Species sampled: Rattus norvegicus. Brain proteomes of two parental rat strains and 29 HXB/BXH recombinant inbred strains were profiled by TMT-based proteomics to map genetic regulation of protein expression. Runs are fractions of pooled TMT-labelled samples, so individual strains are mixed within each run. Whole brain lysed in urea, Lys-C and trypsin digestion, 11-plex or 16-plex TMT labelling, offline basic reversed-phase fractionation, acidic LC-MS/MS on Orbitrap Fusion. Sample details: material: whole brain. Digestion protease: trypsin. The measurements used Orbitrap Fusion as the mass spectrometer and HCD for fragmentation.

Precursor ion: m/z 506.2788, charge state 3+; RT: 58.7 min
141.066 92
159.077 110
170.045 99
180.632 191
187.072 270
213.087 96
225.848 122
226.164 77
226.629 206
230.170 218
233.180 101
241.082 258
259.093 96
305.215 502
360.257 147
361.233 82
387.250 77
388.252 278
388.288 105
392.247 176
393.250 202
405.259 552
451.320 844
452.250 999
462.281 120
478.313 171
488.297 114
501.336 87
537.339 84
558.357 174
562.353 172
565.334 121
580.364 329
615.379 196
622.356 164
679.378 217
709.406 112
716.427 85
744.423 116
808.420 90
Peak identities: b1 at 452.25; y1 at 451.32; tag ion at 305.22; y2 at 580.36; b4 at 679.38; b4-CH4SO at 615.38; b3-CH4SO at 558.36; y2-H2O at 562.35; b3 at 622.36; b2 at 565.33; b5-CH4SO at 744.42; y3 at 709.41; b5 at 808.42; b2-CH4SO at 501.34; a2 at 537.34; y1^2+ at 226.16
Proposed sequence: [TMTpro]-M[Oxidation]LGGEEEK[TMTpro]
Estimated probability: 99%
Modifications: a TMTpro tag on the N-terminus, oxidation on M1 and a TMTpro tag on K8 | Chemical formula: C52[13C]14H111N11[15N]4O22S | Calculated monoisotopic mass: 1515.8100 Da | Mass error: +3.0 ppm | Backbone bonds with an ion: 7 of 7 | Protein's organism: Rattus norvegicus | Neutral mass: 1515.815 Da | Stretches of unproven order: none